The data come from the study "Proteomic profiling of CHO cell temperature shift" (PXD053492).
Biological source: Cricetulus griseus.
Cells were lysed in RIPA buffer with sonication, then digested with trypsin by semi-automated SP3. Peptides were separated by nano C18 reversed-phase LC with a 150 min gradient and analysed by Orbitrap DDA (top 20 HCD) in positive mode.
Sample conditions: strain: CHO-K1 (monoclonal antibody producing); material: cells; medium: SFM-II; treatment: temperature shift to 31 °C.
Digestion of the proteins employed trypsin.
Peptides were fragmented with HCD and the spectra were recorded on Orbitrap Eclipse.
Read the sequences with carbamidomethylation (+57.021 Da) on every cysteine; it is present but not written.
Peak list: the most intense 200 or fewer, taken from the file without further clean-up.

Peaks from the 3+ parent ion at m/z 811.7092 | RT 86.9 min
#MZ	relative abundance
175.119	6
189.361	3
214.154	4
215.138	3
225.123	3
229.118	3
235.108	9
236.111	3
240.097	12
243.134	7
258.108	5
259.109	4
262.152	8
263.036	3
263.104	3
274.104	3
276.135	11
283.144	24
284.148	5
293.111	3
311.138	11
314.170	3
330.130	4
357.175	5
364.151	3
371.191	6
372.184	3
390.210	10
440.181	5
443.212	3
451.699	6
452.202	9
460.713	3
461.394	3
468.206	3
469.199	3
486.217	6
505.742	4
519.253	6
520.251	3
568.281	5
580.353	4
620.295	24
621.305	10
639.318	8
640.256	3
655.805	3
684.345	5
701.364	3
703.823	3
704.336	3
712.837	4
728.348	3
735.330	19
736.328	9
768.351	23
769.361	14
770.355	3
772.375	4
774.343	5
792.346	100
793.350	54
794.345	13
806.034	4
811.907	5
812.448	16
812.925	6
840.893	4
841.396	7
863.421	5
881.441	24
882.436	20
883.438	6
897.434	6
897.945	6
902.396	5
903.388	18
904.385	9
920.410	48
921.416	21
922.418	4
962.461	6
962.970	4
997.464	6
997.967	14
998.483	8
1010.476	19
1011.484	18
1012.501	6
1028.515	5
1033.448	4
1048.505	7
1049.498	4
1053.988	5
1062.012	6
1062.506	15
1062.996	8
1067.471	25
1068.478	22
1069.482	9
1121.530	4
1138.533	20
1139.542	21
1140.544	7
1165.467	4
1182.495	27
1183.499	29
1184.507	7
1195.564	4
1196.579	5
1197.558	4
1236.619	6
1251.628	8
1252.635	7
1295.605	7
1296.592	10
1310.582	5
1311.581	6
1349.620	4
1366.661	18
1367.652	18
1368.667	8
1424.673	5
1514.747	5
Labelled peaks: y1 +R = 175.119, y2 +S = 262.152, y3 +Q = 390.210, y4 +E = 519.253, y5 +T = 620.295, y6 +D = 735.330, y7 +G = 792.346, y8 +Q = 920.410, y8^2+ = 460.713, y9 +F = 1067.471, y10 +D = 1182.495, y11 +L = 1295.605, y17^2+ = 997.967, b4 = 568.281, b5 +A = 639.318, b6 +E = 768.351, b7 +L = 881.441, b8 +E = 1010.476, b8^2+ = 505.742, b9 +Q = 1138.533, b10 +L = 1251.628, b11 +D = 1366.661, y7-H2O = 774.343, y8-H2O = 902.396, y8-NH3 = 903.388, y8-H2O^2+ = 451.699, y8-NH3^2+ = 452.202, y10-NH3 = 1165.467, y12-NH3^2+ = 703.823, b4-NH3^2+ = 276.135, b7-H2O = 863.421, b9-NH3 = 1121.530, b11-NH3 = 1349.620, b14-H2O^2+ = 840.893, b14-NH3^2+ = 841.396, precursor-NH3^3+ = 806.034, int EL-CO = 215.138, int EL-H2O = 225.123, int LD = 229.118, int DF-CO = 235.108, int EQ-H2O = 240.097, int EL = 243.134, int EQ = 258.108, int DF = 263.104, int GDT = 274.104, int FY-CO = 283.144, int YE = 293.111, int FY = 311.138, int AEL = 314.170, int EAE = 330.130, int QLD = 357.175, int YEA = 364.151, int LEQ = 371.191, int FYE = 440.181, int EAEL = 443.212, int EQLD = 486.217, int DF-CO M+1 = 236.111, int FY-CO M+1 = 284.148, y4 M+1 = 520.251, y6 M+1 = 736.328, b6 M+1 = 769.361, y7 M+1 = 793.350, y8-NH3 M+1 = 904.385, y8 M+1 = 921.416, y8 M+2 = 922.418, b8 M+1 = 1011.484, y9 M+1 = 1068.478, y9 M+2 = 1069.482, b9 M+1 = 1139.542, b9 M+2 = 1140.544, y10 M+1 = 1183.499, y10 M+2 = 1184.507, b10 M+1 = 1252.635
Candidates, best first:
#1 KFYEAELEQLDFQGDTEQSR (prob. 99%)
Elemental formula: C106H157N27O39; Calculated monoisotopic mass: 2432.1132 Da; Mass error: -3.1 ppm; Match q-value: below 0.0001; Observed mass: 2432.106 Da; Order not shown by the fragments: K1-Y3